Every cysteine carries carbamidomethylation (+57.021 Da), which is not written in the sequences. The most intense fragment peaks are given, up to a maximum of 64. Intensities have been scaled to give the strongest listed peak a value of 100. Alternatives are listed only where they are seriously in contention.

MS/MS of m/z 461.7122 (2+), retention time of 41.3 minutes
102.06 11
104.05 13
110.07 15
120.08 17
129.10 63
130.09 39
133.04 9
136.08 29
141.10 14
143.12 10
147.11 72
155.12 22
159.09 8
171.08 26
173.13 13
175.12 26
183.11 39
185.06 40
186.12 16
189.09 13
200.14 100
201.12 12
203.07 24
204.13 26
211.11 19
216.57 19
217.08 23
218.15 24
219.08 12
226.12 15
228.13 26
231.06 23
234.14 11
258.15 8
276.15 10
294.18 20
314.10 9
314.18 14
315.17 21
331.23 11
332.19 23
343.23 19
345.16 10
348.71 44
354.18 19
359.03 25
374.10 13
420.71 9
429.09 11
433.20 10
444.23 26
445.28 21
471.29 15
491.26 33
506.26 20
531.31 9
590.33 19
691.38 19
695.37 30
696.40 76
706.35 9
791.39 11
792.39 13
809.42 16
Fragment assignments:
mz,ion
147.11,y1
294.18,y2
506.26,y4
706.35,y6
217.08,b2
129.10,y1-H2O
130.09,y1-NH3
345.16,y6-NH3++
189.09,a2
102.06,E immonium
120.08,F immonium
Hits:
1. TDEAPDFK: almost certain, 98%
PTMs: none
Elemental formula: C40H59N9O16
Calculated mass: 921.4080 Da
Mass error: +2.0 ppm
Share of listed intensity explained: 21%
Taxon: Homo sapiens
Precursor neutral mass: 921.410 Da
Probable co-eluting peptide: DDTVCLAK [z=2] - y2 218.15, b2 231.06, y3 331.23, y4 491.26, y5 590.33, y6 691.38

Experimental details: The sample was taken from Homo sapiens. Sample details: material: brain tissue; clinical group: idiopathic Parkinson's disease. Protein cleavage by trypsin. Spectra were acquired by HCD fragmentation; the instrument was Q Exactive HF.